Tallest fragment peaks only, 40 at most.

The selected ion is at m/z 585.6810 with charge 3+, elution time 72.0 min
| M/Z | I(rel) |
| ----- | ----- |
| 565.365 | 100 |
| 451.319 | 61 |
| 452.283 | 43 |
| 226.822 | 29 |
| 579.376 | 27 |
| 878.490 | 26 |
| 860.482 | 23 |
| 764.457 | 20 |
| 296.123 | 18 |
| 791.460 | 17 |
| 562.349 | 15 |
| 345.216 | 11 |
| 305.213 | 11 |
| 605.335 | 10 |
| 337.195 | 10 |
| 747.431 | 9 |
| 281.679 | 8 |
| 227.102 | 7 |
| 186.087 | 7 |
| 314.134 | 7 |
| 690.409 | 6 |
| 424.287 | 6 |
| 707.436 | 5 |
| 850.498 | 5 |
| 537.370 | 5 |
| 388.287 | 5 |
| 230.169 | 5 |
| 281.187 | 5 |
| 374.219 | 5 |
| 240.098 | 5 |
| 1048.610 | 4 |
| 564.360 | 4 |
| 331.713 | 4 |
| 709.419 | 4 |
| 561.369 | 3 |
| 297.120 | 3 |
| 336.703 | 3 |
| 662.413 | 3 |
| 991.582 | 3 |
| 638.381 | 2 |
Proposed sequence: [TMTpro]-FLPESIGQQK[TMTpro]
Certainty: 99%
Mass error: -0.7 ppm; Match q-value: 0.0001; Species: Bdellovibrio bacteriovorus; Observed mass: 1754.021 Da; Order not shown by the fragments: none
Assignments:
451.319 → y1
579.376 → y2
707.436 → y3
764.457 → y4
452.283 → b1
565.365 → b2
662.413 → b3
791.460 → b4
878.490 → b5
991.582 → b6
561.369 → y2-H2O
562.349 → y2-NH3
281.679 → y2-NH3^2+
690.409 → y3-NH3
747.431 → y4-NH3
374.219 → y4-NH3^2+
860.482 → b5-H2O
424.287 → a1
537.370 → a2
850.498 → a5
186.087 → internal GQ
227.102 → internal PE
296.123 → internal PES-H2O
314.134 → internal PES
305.213 → cleaved tag

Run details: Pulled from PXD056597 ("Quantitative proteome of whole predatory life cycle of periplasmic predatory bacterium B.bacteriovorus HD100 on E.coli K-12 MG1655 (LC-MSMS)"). Source species: Bdellovibrio bacteriovorus HD100. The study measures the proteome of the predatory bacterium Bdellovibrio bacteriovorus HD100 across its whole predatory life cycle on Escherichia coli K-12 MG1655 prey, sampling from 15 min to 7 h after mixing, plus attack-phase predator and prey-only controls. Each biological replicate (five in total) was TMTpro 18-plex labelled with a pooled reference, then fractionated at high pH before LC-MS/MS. Conditions of this sample: strain: HD100 and K-12 MG1655; material: cell pellet; genotype: wild type; medium: Ca/HEPES buffer. The protease here was trypsin. Recorded on Orbitrap Fusion Lumos.